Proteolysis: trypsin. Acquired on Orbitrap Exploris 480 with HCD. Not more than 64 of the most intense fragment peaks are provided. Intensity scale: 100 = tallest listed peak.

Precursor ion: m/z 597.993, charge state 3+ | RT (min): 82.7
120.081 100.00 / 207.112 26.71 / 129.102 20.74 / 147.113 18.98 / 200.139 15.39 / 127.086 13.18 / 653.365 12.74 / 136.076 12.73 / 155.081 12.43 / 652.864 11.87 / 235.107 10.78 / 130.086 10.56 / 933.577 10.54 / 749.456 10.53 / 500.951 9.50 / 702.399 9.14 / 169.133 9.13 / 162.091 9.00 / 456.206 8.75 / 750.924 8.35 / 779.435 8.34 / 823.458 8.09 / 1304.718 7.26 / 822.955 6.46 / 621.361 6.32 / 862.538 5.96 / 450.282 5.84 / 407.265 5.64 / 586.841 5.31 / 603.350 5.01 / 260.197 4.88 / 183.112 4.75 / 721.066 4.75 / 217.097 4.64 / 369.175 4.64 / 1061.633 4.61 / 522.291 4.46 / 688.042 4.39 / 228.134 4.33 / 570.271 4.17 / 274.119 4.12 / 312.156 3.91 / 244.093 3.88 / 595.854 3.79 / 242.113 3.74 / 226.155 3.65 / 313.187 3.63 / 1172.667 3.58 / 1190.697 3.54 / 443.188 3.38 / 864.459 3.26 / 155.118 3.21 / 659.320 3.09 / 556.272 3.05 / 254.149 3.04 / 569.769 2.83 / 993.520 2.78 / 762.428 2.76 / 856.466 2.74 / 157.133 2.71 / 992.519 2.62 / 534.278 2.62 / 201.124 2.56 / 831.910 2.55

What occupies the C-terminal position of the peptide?
Lysine, symbol K.

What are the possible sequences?
1. FSGPVDQQAIKVDFIK (secure, 99%)

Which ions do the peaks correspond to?
120.081  immonium F
127.086  internal GP-CO
129.102  y1-H2O
130.086  y1-NH3
147.113  y1
155.081  internal GP
207.112  a2
217.097  b2-H2O
235.107  b2
242.113  internal SGP
244.093  internal DQ
254.149  internal GPV
260.197  y2
274.119  b3-H2O
312.156  internal PVD
313.187  internal QAI
369.175  internal GPVD
407.265  y3
443.188  internal DQQA
500.951  y13+++
522.291  y4
586.841  y10-NH3++
603.350  y5-H2O
621.361  y5
652.864  y11++
653.365  y11++ isotope
702.399  y12++
749.456  y6
750.924  y13++
779.435  y14++
822.955  y15++
823.458  y15++ isotope
862.538  y7
933.577  y8
1061.633  y9
1172.667  y10-NH3
1304.718  y11